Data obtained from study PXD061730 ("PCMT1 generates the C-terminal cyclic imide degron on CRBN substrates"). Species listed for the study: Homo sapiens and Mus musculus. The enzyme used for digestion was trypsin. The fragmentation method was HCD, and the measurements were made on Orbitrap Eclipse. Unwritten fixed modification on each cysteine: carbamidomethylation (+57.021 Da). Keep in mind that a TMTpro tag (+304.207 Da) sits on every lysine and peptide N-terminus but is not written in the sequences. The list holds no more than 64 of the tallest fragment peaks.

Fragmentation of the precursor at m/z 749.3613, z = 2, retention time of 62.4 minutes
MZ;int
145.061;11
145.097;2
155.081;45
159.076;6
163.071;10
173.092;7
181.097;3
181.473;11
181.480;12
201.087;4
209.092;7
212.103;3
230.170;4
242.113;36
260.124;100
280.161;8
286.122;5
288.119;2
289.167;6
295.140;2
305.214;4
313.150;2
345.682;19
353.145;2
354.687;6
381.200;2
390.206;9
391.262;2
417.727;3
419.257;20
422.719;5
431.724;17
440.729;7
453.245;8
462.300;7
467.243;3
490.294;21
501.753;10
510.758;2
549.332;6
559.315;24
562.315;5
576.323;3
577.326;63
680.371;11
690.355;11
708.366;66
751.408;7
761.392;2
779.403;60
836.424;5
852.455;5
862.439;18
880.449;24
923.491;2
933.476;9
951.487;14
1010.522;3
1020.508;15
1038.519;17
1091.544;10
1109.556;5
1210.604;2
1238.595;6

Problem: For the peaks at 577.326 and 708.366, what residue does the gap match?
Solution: The residue mass of methionine (M) is 131.040, which matches the gap of 131.040.

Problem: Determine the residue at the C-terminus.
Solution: S = serine.

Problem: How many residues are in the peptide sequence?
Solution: 13 residues.

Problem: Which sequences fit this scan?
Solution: NASMATASAEPGS
How sure: 99%

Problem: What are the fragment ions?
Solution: y2-18 145.061, internal-AT-28 145.097, internal-PG 155.081, internal-AS 159.076, y2 163.071, internal-AT 173.092, internal-AE 201.087, y3-18 242.113, y3 260.124, internal-SAE 288.119, cleaved tag 305.214, a1 391.262, b1 419.257, a2 462.300, b2 490.294, a3 549.332, b3-18 559.315, b3 577.326, a4 680.371, b4-18 690.355, b4 708.366, a5 751.408, b5-18 761.392, b5 779.403, a6 852.455, b6-18 862.439, b6 880.449, a7 923.491, b7-18 933.476, b7 951.487, a8 1010.522, b8-18 1020.508, b8 1038.519, b9-18 1091.544, b9 1109.556, a10 1210.604, b10 1238.595